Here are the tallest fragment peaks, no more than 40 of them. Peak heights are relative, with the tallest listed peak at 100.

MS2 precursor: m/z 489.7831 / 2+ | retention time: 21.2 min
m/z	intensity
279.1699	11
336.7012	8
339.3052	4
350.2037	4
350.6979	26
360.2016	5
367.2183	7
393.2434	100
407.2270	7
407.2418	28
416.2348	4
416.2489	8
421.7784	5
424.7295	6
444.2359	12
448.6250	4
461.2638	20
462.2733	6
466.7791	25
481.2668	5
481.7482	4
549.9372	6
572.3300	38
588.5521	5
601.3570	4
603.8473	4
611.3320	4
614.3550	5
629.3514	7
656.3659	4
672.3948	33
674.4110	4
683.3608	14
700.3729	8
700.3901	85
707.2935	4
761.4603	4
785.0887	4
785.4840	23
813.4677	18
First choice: RTWKGAIF [near certain, 99%]
Mods: none; Error: +7.1 ppm; Explained intensity: 52%; Bond coverage: 5 of 7; Source protein: Alcohol dehydrogenase 1 (Adh1, P00329); Taxon: Mus musculus
Fragment assignments:
279.1699	11	y2
336.7012	8	?
339.3052	4	?
350.2037	4	y3
350.6979	26	b6++
360.2016	5	?
367.2183	7	?
393.2434	100	?
407.2270	7	y4
407.2418	28	b7++
416.2348	4	a3
416.2489	8	?
421.7784	5	?
424.7295	6	?
444.2359	12	b3
448.6250	4	?
461.2638	20	?
462.2733	6	?
466.7791	25	?
481.2668	5	precursor-NH3++
481.7482	4	?
549.9372	6	?
572.3300	38	b4
588.5521	5	?
601.3570	4	a5
603.8473	4	?
611.3320	4	b5-H2O
614.3550	5	?
629.3514	7	b5
656.3659	4	?
672.3948	33	a6
674.4110	4	?
683.3608	14	b6-NH3
700.3729	8	?
700.3901	85	b6
707.2935	4	?
761.4603	4	?
785.0887	4	?
785.4840	23	?
813.4677	18	b7

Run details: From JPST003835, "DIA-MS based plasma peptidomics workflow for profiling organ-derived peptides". Species of origin: Mus musculus. Experimental condition: material: liver; extract: endogenous peptide extract. No protease was used to prepare these peptides. The data come from timsTOF HT.